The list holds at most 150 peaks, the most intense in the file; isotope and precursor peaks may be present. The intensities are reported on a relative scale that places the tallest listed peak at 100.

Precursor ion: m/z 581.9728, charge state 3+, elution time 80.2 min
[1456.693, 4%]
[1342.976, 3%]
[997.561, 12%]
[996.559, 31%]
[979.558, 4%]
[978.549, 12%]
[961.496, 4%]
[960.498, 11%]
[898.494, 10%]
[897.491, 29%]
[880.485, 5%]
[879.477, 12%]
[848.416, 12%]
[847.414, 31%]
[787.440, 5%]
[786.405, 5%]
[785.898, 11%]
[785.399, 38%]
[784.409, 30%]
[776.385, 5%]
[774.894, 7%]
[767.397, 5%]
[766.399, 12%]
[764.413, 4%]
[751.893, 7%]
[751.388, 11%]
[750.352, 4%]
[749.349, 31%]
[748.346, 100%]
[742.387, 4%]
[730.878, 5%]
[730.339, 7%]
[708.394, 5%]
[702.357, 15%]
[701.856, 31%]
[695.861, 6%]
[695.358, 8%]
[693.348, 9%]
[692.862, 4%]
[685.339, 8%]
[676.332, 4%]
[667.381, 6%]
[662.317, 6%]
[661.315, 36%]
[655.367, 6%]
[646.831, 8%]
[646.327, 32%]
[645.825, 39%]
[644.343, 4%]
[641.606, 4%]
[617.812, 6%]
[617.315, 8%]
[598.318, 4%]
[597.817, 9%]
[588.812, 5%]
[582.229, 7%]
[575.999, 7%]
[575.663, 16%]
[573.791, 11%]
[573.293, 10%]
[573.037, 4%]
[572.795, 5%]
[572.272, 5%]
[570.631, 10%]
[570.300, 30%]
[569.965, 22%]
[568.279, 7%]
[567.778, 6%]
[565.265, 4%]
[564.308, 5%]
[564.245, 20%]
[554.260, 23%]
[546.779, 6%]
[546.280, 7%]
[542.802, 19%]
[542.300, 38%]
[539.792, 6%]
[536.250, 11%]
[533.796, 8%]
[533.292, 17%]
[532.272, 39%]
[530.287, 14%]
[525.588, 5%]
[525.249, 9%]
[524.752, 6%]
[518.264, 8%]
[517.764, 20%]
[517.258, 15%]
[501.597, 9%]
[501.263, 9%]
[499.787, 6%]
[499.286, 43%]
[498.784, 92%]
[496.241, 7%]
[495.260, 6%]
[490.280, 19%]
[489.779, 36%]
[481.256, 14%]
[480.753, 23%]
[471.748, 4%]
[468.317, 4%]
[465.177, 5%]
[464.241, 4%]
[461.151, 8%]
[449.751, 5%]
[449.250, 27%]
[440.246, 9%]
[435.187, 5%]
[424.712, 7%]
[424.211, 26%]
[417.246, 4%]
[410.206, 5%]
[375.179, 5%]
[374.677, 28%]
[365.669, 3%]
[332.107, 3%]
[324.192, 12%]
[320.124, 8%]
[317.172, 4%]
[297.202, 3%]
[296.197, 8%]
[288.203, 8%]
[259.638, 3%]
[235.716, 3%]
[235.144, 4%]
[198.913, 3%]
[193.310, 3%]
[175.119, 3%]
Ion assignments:
175.119 y1
288.203 y2
417.246 y3
532.272 y4
661.315 y5
748.346 y6
374.677 y6++
847.414 y7
424.211 y7++
960.498 y8
480.753 y8++
530.287 y9++
644.343 y11++
701.856 y12++
751.388 y13++
501.263 y13+++
685.339 b6
784.409 b7
897.491 b8
996.559 b9
1456.693 b13
730.339 y6-H2O
365.669 y6-H2O++
471.748 y8-H2O++
693.348 y12-NH3++
742.387 y13-H2O++
324.192 b3-H2O
766.399 b7-H2O
879.477 b8-H2O
978.549 b9-H2O
332.107 int SED
461.151 int SEDE
375.179 y6++ iso1
424.712 y7++ iso1
481.256 y8++ iso1
501.597 y13+++ iso1
662.317 y5 iso1
702.357 y12++ iso1
749.349 y6 iso1
750.352 y6 iso2
751.893 y13++ iso1
767.397 b7-H2O iso1
848.416 y7 iso1
880.485 b8-H2O iso1
898.494 b8 iso1
961.496 y8 iso1
979.558 b9-H2O iso1
997.561 b9 iso1
ID: ELVDDIVLVSEDEIR
Reliability: secure
Lower-ranked matches: none close
Modified residues: none; Calculated mass: 1742.8938 Da; Error: +1.6 ppm; Bond coverage: 12 of 14; Neutral mass: 1742.897 Da

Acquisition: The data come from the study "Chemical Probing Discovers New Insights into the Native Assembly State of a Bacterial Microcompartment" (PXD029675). In terms of species, the sample is from Salmonella enterica subsp. enterica serovar Typhimurium str. LT2. Recorded for this sample: strain: LT2; treatment: DSSO cross-linker. The peptides result from digestion with trypsin. The fragmentation method was CID, and the measurements were made on Orbitrap Fusion Lumos.